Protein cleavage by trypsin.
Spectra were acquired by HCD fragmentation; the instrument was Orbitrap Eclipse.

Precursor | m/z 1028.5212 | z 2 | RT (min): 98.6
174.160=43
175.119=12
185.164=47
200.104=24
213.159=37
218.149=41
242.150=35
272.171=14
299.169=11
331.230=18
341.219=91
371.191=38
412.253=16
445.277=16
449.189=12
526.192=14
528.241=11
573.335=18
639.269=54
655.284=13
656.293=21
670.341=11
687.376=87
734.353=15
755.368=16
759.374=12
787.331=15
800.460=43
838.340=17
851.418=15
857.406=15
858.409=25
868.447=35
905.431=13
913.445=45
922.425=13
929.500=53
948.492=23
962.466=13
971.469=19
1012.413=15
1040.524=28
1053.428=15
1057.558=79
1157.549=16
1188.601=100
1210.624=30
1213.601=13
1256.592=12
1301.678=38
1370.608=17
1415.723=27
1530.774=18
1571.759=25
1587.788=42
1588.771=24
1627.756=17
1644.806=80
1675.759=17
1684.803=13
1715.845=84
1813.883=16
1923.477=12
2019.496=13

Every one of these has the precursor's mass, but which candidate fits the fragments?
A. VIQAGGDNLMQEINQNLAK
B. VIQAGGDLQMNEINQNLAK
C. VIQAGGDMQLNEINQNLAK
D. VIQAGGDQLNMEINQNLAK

VIQAGGDNLMQEINQNLAK, candidate A. The b and y ions that match come to 22 for A, 17 for B, 17 for C and 17 for D.

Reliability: firm, 99%
Peak assignments:
a2	185.16
internal QA	200.10
b2	213.16
y2	218.15
internal IQ	242.15
internal NLA	299.17
y3	331.23
b3	341.22
internal QEI	371.19
b4	412.25
y4	445.28
y5	573.34
y6-NH3	670.34
y6	687.38
b8	755.37
y7	800.46
b9-NH3	851.42
y16^2	858.41
b9	868.45
y17-H2O^2	913.45
y8	929.50
y9-NH3	1040.52
y9	1057.56
y10	1188.60
b12	1256.59
y11	1301.68
y12	1415.72
y13	1530.77
y14	1587.79
y15-NH3	1627.76
y15	1644.81
y16	1715.85